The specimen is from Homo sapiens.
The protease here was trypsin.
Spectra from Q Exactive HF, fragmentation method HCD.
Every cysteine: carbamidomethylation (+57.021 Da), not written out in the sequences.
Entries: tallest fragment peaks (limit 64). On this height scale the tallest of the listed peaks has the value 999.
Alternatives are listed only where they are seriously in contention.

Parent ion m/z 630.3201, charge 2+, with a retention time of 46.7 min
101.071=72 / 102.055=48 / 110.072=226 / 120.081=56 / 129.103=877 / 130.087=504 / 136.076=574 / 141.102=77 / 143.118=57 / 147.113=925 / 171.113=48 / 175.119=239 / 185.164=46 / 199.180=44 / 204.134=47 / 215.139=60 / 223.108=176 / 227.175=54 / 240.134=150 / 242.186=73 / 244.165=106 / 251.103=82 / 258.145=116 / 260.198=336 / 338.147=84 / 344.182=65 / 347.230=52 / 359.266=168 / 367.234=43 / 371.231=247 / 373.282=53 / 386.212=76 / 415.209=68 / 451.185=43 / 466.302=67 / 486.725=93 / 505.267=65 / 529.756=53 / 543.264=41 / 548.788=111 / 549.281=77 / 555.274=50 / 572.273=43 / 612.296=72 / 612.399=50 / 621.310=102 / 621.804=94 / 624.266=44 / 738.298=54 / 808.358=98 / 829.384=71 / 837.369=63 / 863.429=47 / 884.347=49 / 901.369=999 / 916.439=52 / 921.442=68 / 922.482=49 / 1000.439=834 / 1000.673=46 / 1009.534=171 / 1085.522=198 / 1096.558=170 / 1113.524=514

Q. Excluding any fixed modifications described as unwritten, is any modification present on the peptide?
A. No, none.

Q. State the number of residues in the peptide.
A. It contains 10 residues.

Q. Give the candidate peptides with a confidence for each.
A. YSSYREDVLK, high

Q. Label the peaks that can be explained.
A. 147.113 (y1), 260.198 (y2), 359.266 (y3), 1009.534 (y8), 505.267 (y8++), 1096.558 (y9), 548.788 (y9++), 251.103 (b2), 901.369 (b7), 451.185 (b7++), 1000.439 (b8), 1113.524 (b9), 129.103 (y1-H2O), 130.087 (y1-NH3), 242.186 (y2-H2O), 884.347 (b7-NH3), 223.108 (a2), 1085.522 (a9), 621.310 (parent-H2O++), 621.804 (parent-NH3++), 102.055 (Imm-E), 136.076 (Imm-Y)

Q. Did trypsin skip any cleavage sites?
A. The peptide has 1, after R5.

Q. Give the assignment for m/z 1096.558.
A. m/z 1096.558, ion y9, the last 9 residues (SSYREDVLK), charge 1+.

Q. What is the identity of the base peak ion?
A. Assignment for m/z 901.369: b7, i.e. the first 7 residues (YSSYRED), charge 1+.